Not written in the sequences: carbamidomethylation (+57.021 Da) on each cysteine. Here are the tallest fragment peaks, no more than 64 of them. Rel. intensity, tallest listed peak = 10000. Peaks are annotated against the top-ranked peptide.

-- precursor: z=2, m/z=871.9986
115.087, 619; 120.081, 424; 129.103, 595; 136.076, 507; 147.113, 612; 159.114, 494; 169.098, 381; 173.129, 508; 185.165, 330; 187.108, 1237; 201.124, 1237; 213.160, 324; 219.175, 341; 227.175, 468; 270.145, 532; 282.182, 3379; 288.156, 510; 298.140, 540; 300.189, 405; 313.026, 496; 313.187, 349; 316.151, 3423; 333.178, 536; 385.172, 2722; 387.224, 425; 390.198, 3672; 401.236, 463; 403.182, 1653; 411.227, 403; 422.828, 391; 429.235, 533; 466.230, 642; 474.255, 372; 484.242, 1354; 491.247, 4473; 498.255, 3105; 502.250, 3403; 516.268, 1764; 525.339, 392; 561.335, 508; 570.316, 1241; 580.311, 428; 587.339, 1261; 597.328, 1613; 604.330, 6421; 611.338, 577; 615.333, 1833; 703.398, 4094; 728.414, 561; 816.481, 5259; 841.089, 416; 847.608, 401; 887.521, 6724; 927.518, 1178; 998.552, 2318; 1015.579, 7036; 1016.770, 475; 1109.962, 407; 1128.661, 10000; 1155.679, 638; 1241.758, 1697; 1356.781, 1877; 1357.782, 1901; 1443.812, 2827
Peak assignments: 129.10 (y1-H2O), 147.11 (y1), 159.11 (a2), 169.10 (b2-H2O), 173.13 (internal SL-CO), 185.17 (internal LV-CO), 187.11 (b2), 201.12 (internal SL), 213.16 (internal LV), 227.18 (internal IL), 270.15 (internal SLS-H2O), 282.18 (b3-H2O), 288.16 (internal SLS), 300.19 (b3), 313.19 (internal LQA), 316.15 (y3-NH3), 333.18 (y3), 387.22 (b4), 390.20 (y4), 403.18 (internal SLSD), 429.24 (internal LSDI), 474.26 (a5), 484.24 (b5-H2O), 491.25 (y5), 502.25 (b5), 587.34 (a6), 597.33 (b6-H2O), 604.33 (y6), 615.33 (b6), 703.40 (y7), 728.41 (b7), 816.48 (y8), 887.52 (y9), 927.52 (b9), 998.55 (y10-NH3), 1015.58 (y10), 1128.66 (y11), 1241.76 (y12), 1356.78 (y13), 1357.78 (y13 isotope), 1443.81 (y14)
What it could be:
- VSLSDILQALVLTGGEK: 99%
Modifications: none
Monoisotopic mass: 1741.9826 Da
Share of listed intensity explained: 83%
Bonds covered: 14 of 16
Source protein: 5'-AMP-activated protein kinase subunit gamma-1 (PRKAG1, P54619)
Residues: 313-329
Residues whose order the peaks leave open: V1-S2, G15-E16

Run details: The sample was taken from Homo sapiens. The data were collected using HCD fragmentation.